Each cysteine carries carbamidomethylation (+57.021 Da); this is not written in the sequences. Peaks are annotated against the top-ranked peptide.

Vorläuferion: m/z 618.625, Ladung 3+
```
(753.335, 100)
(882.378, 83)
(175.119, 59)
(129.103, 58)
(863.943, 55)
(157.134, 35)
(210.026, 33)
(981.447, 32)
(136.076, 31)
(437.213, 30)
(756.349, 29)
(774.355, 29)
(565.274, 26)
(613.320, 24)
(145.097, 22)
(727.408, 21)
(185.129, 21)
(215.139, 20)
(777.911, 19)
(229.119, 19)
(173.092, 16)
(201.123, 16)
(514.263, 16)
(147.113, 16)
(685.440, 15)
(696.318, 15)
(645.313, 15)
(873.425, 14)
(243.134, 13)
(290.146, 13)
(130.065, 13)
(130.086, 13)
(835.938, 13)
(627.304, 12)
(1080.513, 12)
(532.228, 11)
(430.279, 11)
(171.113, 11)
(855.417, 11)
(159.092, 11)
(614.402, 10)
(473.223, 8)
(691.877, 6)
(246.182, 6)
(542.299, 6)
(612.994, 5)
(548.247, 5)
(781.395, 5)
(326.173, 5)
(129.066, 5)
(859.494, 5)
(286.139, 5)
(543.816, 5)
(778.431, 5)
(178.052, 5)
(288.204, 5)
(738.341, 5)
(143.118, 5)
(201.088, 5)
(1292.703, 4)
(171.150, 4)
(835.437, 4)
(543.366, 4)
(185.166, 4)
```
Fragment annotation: 175.119 y1 +R; 290.146 y2 +D; 437.213 y3 +F; 565.274 y4 +Q; 696.318 y5 +M; 753.335 y6 +G; 882.378 y7 +E; 981.447 y8 +V; 1080.513 y9 +V; 173.092 b2 +TA; 532.228 b5 +ETE; 645.313 b6 +L; 774.355 b7 +E; 873.425 b8 +V; 548.247 y4-17; 627.304 b6-18; 756.349 b7-18; 855.417 b8-18; 145.097 a2; 201.088 AE internal; 201.123 EV-28 internal; 215.139 EL-28 internal; 229.119 EV internal; 243.134 EL internal; 286.139 VEG internal; 473.223 ETEL internal
Best hit: TAETELEVVEGMQFDR
Posterior probability: 0.99
Chemical formula: C78H124N20O30S | Monoisotopic mass: 1852.8513 Da | Intensity explained: 54% | Observed mass: 1852.853 Da | Residues whose order the peaks leave open: T1-A2, E3-E5

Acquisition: Digestion was done with trypsin. What were the spectra measured on? Q Exactive.